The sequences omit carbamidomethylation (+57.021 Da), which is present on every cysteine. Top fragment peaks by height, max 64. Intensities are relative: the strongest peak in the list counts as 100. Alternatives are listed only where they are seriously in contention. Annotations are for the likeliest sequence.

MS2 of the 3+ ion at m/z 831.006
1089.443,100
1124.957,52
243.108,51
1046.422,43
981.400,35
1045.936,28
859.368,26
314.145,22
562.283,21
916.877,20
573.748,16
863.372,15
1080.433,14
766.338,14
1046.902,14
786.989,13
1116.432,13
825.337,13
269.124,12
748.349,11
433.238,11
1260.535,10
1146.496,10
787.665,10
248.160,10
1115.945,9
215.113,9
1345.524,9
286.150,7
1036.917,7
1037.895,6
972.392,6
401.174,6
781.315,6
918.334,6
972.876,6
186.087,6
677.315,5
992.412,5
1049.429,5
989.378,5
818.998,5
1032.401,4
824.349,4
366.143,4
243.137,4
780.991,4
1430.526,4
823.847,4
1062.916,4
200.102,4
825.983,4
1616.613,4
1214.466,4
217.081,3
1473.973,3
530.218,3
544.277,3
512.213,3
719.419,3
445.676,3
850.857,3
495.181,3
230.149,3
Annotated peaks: y_2 (248.16), y_4 (433.24), y_5 (562.28), y_6 (677.32), y_7 (748.35), y_8 (863.37), y_9 (992.41), y_10 (1049.43), y_11 (1146.50), y_11^2 (573.75), y_13 (1260.54), y_15^2 (766.34), y_16^2 (823.85), y_17^2 (859.37), y_18^2 (916.88), y_19^2 (981.40), y_20^2 (1045.94), y_21^2 (1089.44), y_22^2 (1124.96), b_3 (243.11), b_4 (314.15), b_5 (401.17), b_6 (530.22), b_14 (1345.52), y_2-H2O (230.15), y_5-H2O (544.28), y_10-NH3 (1032.40), y_17-NH3^2 (850.86), y_19-H2O^2 (972.39), y_19-NH3^2 (972.88), y_20-H2O^2 (1036.92), y_21-H2O^2 (1080.43), y_22-H2O^2 (1115.95), y_22-NH3^2 (1116.43), b_6-H2O (512.21), b_12-NH3 (1214.47), a_3 (215.11), a_4 (286.15), prec-NH3^3 (825.34), int(GQ) (186.09), int(QA) (200.10), int(SE) (217.08), int(GGPG) (269.12), y_16^2 M+1 (824.35)
Call: GGQASEEDADRN[Deamidated]GGPGEDADEGQTK
Assignment confidence: firm, 98%
Close rivals: none in contention
PTMs: deamidation on N12; Matched intensity: 81%; Bonds covered: 18 of 24; Measured neutral mass: 2489.996 Da; Stretches of unproven order: G1-Q3, R11-N12, G22-Q23, T24-K25

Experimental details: This sample is of Cricetulus griseus origin. The proteins underwent trypsin digestion. Note that the data were acquired on Orbitrap Eclipse with HCD fragmentation.